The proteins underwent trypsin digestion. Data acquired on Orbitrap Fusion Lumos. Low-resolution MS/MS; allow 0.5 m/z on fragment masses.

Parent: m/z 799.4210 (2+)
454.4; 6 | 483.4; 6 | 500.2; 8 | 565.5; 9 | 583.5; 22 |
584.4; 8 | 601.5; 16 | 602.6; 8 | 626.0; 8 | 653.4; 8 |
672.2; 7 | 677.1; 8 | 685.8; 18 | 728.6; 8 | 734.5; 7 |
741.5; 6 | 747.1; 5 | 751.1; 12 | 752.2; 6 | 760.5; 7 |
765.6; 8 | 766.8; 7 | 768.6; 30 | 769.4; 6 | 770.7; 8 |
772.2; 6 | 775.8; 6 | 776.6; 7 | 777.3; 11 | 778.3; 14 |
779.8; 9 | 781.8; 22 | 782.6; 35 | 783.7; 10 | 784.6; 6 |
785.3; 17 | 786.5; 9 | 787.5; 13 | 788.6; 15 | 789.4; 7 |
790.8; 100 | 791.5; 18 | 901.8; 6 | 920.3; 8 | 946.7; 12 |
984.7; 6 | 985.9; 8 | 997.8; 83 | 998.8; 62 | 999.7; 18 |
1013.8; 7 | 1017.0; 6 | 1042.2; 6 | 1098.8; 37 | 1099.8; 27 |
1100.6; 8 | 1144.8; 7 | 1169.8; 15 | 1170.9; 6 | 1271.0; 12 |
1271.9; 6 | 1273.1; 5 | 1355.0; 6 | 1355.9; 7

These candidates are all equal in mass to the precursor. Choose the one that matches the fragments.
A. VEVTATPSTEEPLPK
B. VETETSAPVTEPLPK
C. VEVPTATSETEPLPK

VEVTATPSTEEPLPK, candidate A.

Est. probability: 99%
Peak labels: 454.4: y4; 483.4: b5-NH3; 565.5: y5-H2O; 583.5: y5 or b6-H2O; 601.5: b6; 602.6: b6+i; 685.8: y13²⁺; 790.8: parent-H2O²⁺; 997.8: y9; 998.8: y9+i; 1098.8: y10; 1099.8: y10+i; 1144.8: b11; 1169.8: y11; 1170.9: y11+i; 1271.0: y12; 1271.9: y12+i; 1355.0: b13; 1355.9: b13+i